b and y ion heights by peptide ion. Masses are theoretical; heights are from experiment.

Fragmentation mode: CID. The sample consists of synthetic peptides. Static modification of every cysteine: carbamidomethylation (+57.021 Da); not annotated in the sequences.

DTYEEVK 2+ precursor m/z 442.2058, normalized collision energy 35
147.113/6% y1+
217.082/33% b2+
246.181/6% y2+
334.169/10% y5++
375.224/6% y3+
380.145/1% b3+
384.692/3% y6++
504.266/24% y4+
509.188/3% b4+
638.230/5% b5+
667.330/100% y5+
737.299/6% b6+

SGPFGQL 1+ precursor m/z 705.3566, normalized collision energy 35
242.114/12% b3+
260.160/4% y2+
317.182/6% y3+
389.182/13% b4+
446.203/18% b5+
464.250/1% y4+
561.303/100% y5+
574.262/97% b6+
618.325/3% y6+

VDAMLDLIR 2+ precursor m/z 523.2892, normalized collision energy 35
175.119/8% y1+
215.103/28% b2+
258.661/1% y4++
286.140/26% b3+
288.203/13% y2+
380.723/2% y6++
401.287/13% y3+
416.241/9% y7++
417.180/18% b4+
473.755/7% y8++
516.314/43% y4+
530.264/5% b5+
629.398/100% y5+
645.291/7% b6+
758.375/8% b7+
760.439/35% y6+
831.476/76% y7+
871.459/14% b8+
946.503/13% y8+

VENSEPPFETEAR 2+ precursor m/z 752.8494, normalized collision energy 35
343.161/2% b3+
425.209/1% y7++
430.193/2% b4+
473.735/5% y8++
476.246/3% y4+
559.236/26% b5+
605.289/1% y5+
638.794/5% y11++
703.315/2% y12++
849.410/2% y7+
946.463/100% y8+
1029.452/2% b9+
1075.505/3% y9+
1162.537/1% y10+
1276.580/1% y11+

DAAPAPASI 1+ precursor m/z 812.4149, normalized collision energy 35
387.224/50% y4+
426.198/4% b5+
458.261/1% y5+
555.314/100% y6+
594.288/16% b7+
626.351/21% y7+
681.320/19% b8+

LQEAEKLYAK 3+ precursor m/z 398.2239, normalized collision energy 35
147.113/2% y1+
218.150/2% y2+
242.150/26% b2+
247.652/4% y4++
311.700/4% y5++
371.193/6% b3+
376.221/2% y6++
381.213/9% y3+
411.740/18% y7++
442.230/2% b4+
476.261/100% y8++
488.261/1% b8++
494.297/12% y4+
523.779/2% b9++
540.290/76% y9++
571.272/3% b5+
622.392/2% y5+
699.367/2% b6+

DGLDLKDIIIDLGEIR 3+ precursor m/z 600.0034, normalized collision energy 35
286.140/1% b3+
288.203/6% y2+
294.179/1% y5++
351.693/1% y6++
401.167/2% b4+
408.235/19% y7++
417.246/12% y3+
435.732/3% b8++
464.777/4% y8++
474.267/100% y4+
492.274/24% b9++
514.251/6% b5+
548.816/30% b10++
587.351/20% y5+
606.330/51% b11++
642.346/2% b6+
662.872/89% b12++
691.382/19% b13++
699.422/2% y12++
702.378/45% y6+
755.904/11% b14++
757.373/9% b7+
812.446/9% b15++
813.477/1% y14++
815.462/24% y7+
870.457/23% b8+
928.546/1% y8+
983.541/38% b9+
1096.625/3% b10+
1211.652/13% b11+

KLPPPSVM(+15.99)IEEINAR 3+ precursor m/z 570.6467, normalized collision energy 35
175.119/6% y1+
242.186/11% b2+
246.156/2% y2+
267.176/1% b5++
310.692/2% b6++
339.239/5% b3+
360.199/12% y3+
366.188/4% y6++
422.730/7% y7++
433.744/16% b8++
436.292/9% b4+
473.283/13% y4+
490.286/30% b9++
496.247/20% y8++
533.345/7% b5+
545.782/15% y9++
554.807/29% b10++
589.298/4% y10++
602.326/24% y5+
619.328/18% b11++
620.377/7% b6+
637.824/10% y11++
675.871/19% b12++
686.350/25% y12++
719.445/13% b7+
731.368/24% y6+
732.892/12% b13++
734.877/100% y13++
768.411/10% b14++
791.419/22% y14++
844.452/14% y7+
866.480/7% b8+
979.565/2% b9+
991.488/3% y8+

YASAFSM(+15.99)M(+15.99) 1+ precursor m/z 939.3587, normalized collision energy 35
313.089/26% y2+
393.177/2% b4+
400.121/93% y3+
540.245/25% b5+
547.189/75% y4+
618.226/37% y5+
627.277/11% b6+
705.258/100% y6+
774.313/42% b7+
776.295/4% y7+

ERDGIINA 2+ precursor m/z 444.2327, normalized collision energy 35
204.098/63% y2+
286.151/6% b2+
317.182/23% y3+
342.687/5% b6++
379.711/8% y7++
399.709/100% b7++
401.178/4% b3+
430.266/26% y4+
458.199/2% b4+
487.287/2% y5+
571.283/28% b5+
602.314/5% y6+
684.367/75% b6+
758.416/4% y7+
798.410/8% b7+

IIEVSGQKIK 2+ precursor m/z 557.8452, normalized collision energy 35
227.175/67% b2+
260.197/11% y2+
330.706/6% y6++
356.218/57% b3+
380.240/8% y7++
388.292/10% y3+
428.250/14% b8++
444.761/29% y8++
455.286/14% b4+
484.792/2% b9++
501.303/16% y9++
516.350/9% y4+
542.318/11% b5+
573.372/38% y5+
599.340/2% b6+
660.404/100% y6+
727.398/4% b7+
759.472/62% y7+
855.493/6% b8+
888.515/94% y8+
968.578/9% b9+
1001.599/2% y9+

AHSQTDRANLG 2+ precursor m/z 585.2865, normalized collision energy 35
209.103/32% b2+
296.135/6% b3+
374.203/1% y4+
424.194/2% b4+
434.207/2% b8++
491.228/48% b9++
525.242/5% b5+
530.305/13% y5+
547.771/100% b10++
549.768/17% y10++
640.269/6% b6+
645.331/5% y6+
746.379/10% y7+
796.370/3% b7+
867.407/3% b8+
874.438/21% y8+
961.470/66% y9+
981.450/2% b9+

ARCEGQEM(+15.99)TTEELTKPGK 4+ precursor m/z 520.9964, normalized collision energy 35
228.146/6% b2+
259.113/3% b4++
287.624/9% b5++
301.187/6% y3+
322.211/3% y6++
351.653/38% b6++
386.732/6% y7++
388.176/6% b3+
416.174/35% b7++
417.548/21% y11+++
451.253/9% y8++
460.562/35% y12+++
489.692/41% b8++
501.777/50% y9++
503.248/29% y13+++
530.330/6% y5+
540.216/9% b9++
552.301/88% y10++
574.240/15% b5+
590.740/3% b10++
594.266/6% b15+++
618.613/6% y16+++
625.818/82% y11++
626.617/24% b16+++
643.414/6% y6+
645.624/6% b17+++
655.261/3% b11++
690.340/100% y12++
702.299/32% b6+
754.369/6% y13++
831.341/9% b7+

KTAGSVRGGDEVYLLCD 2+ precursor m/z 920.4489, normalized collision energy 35
294.075/10% y2+
358.208/2% b4+
379.219/1% b8++
407.159/15% y3+
407.730/2% b9++
520.244/6% y4+
529.765/2% b11++
544.309/5% b6+
579.299/5% b12++
648.798/2% y11++
660.831/9% b13++
683.307/9% y5+
698.332/3% y12++
700.410/9% b7+
717.373/40% b14++
741.848/6% y13++
757.432/6% b8+
770.359/10% y14++
773.915/100% b15++
782.375/9% y6+
805.878/15% y15++
814.453/4% b9+
853.930/100% b16++
856.401/36% y16++
911.418/50% y7+
929.480/26% b10+
1026.445/1% y8+
1058.522/10% b11+
1140.488/4% y10+
1157.591/24% b12+
1296.589/3% y11+
1320.654/26% b13+
1395.657/1% y12+
1433.738/28% b14+
1539.711/3% y14+
1546.822/16% b15+
1610.748/3% y15+
1711.796/5% y16+